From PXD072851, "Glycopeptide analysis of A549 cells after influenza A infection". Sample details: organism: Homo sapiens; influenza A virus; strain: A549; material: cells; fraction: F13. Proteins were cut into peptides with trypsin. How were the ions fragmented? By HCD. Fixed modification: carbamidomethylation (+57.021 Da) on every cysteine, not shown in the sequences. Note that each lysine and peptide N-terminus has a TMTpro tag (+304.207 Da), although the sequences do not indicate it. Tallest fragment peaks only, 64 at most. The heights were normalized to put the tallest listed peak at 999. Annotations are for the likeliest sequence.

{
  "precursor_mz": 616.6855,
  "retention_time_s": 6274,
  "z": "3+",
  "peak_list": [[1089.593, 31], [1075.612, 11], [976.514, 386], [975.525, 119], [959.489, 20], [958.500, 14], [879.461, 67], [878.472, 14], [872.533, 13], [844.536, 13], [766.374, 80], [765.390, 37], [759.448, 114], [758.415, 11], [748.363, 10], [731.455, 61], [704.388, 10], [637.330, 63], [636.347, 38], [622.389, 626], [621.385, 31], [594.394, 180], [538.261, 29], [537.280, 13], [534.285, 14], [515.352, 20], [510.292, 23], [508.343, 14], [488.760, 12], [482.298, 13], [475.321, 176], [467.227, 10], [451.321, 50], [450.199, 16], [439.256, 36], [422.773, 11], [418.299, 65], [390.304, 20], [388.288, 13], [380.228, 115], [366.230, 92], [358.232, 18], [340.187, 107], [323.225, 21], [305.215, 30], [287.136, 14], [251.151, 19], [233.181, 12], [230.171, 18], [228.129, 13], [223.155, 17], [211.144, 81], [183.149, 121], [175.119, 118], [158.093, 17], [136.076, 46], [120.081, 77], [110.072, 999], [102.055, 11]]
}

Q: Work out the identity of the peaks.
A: y1 +R = 175.119 | y3 +YQ(deam) = 467.227 | y4 +A = 538.261 | y5 +V = 637.330 | y6 +E = 766.374 | y7 +L = 879.461 | y8 +P = 976.514 | y8^2+ = 488.760 | y9 +L = 1089.593 | b1 +L = 418.299 | b2 +G = 475.321 | b3 +F = 622.389 | b4 +H = 759.448 | b4^2+ = 380.228 | b5 +L = 872.533 | y1-NH3 = 158.093 | y2-NH3 = 287.136 | y3-NH3 = 450.199 | y6-H2O = 748.363 | y8-H2O = 958.500 | y8-NH3 = 959.489 | a1 = 390.304 | a3 = 594.394 | a4 = 731.455 | a5 = 844.536 | internal LP-CO = 183.149 | internal LP = 211.144 | internal HL-CO = 223.155 | internal HL = 251.151 | internal PLE = 340.187 | internal PLEV = 439.256 | internal PLEVA = 510.292 | immonium E = 102.055 | immonium H = 110.072 | immonium F = 120.081 | immonium Y = 136.076 | cleaved tag = 305.215

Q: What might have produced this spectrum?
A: LGFHLPLEVAYQ(deam)R 99%

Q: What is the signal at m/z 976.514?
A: The ion y8 gives the peak at m/z 976.514; it corresponds to the last 8 residues (PLEVAYQR), charge 1+.

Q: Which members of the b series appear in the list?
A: b1, b2, b3, b4 and b5.